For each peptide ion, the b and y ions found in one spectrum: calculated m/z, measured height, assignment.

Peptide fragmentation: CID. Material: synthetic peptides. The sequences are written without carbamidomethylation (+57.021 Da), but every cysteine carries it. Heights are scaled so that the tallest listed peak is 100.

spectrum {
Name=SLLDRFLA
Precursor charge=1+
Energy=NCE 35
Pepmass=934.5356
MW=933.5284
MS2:
314.207;2[b3]  350.207;1[y3]  429.234;3[b4]  506.309;100[y4]
585.336;46[b5]  621.336;5[y5]  732.404;16[b6]  734.420;4[y6]
845.488;47[b7]  847.504;2[y7]
}

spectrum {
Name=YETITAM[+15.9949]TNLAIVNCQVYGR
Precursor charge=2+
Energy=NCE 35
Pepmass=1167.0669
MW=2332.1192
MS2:
394.161;2[b3]  395.204;6[y3]  494.272;2[y4]  590.301;1[y10++]
608.293;1[b5]  622.331;4[y5]  679.330;3[b6]  754.388;1[y13++]
782.361;26[y6]  826.365;1[b7]  827.906;3[y14++]  863.424;13[y15++]
896.404;90[y7]  913.948;4[y16++]  927.413;5[b8]  970.490;6[y17++]
995.473;100[y8]  1041.456;6[b9]  1085.535;1[y19++]  1108.557;60[y9]
1154.540;9[b10]  1179.594;52[y10]  1225.577;6[b11]  1292.678;20[y11]
1338.661;18[b12]  1406.721;20[y12]  1437.729;11[b13]  1507.769;25[y13]
1551.772;4[b14]  1654.804;21[y14]  1711.803;3[b15]  1725.841;10[y15]
1826.889;10[y16]  1839.862;1[b16]  1938.930;7[b17]  1939.973;2[y17]
}

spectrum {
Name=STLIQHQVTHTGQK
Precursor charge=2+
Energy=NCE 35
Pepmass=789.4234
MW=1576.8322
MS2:
275.171;3[y2]  302.171;5[b3]  332.193;13[y3]  415.255;9[b4]
433.241;32[y4]  449.741;1[y8++]  454.253;1[b8++]  518.270;6[y9++]
543.314;11[b5]  570.299;22[y5]  638.841;24[y11++]  652.341;7[b12++]
671.347;37[y6]  680.373;25[b6]  695.383;35[y12++]  716.371;75[b13++]
745.907;10[y13++]  770.416;63[y7]  808.431;25[b7]  898.474;34[y8]
907.500;35[b8]  1008.547;8[b9]  1035.533;100[y9]  1145.606;24[b10]
1163.592;35[y10]  1246.654;9[b11]  1276.676;8[y11]  1303.675;9[b12]
}

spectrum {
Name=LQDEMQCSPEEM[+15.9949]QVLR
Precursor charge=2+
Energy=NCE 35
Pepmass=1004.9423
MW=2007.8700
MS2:
288.203;2[y2]  357.177;3[b3]  387.271;4[y3]  486.219;6[b4]
509.255;1[y8++]  515.330;9[y4]  617.260;9[b5]  662.365;16[y5]
696.816;3[y11++]  745.319;12[b6]  762.336;6[y12++]  791.408;19[y6]
826.857;3[y13++]  884.371;13[y14++]  905.349;19[b7]  920.451;6[y7]
948.400;5[y15++]  992.381;18[b8]  1017.503;100[y8]  1089.434;2[b9]
1104.535;96[y9]  1218.477;9[b10]  1264.566;72[y10]  1347.519;10[b11]
1392.625;40[y11]  1494.555;5[b12]  1523.665;18[y12]  1622.613;4[b13]
1652.708;6[y13]  1721.682;9[b14]  1767.735;10[y14]  1834.766;13[b15]
}

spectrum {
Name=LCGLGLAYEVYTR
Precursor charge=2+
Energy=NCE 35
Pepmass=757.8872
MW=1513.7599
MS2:
274.122;10[b2]  276.167;5[y2]  331.143;22[b3]  439.230;29[y3]
444.228;12[b4]  451.224;1[y7++]  501.249;9[b5]  507.766;1[y8++]
538.298;20[y4]  592.819;1[y10++]  614.333;29[b6]  621.330;3[y11++]
667.341;46[y5]  685.370;22[b7]  701.345;17[y12++]  830.404;84[y6]
848.433;11[b8]  901.441;100[y7]  977.476;10[b9]  1014.525;25[y8]
1071.547;92[y9]  1076.544;18[b10]  1184.631;10[y10]  1239.608;7[b11]
1241.652;61[y11]  1340.656;2[b12]  1401.683;1[y12]
}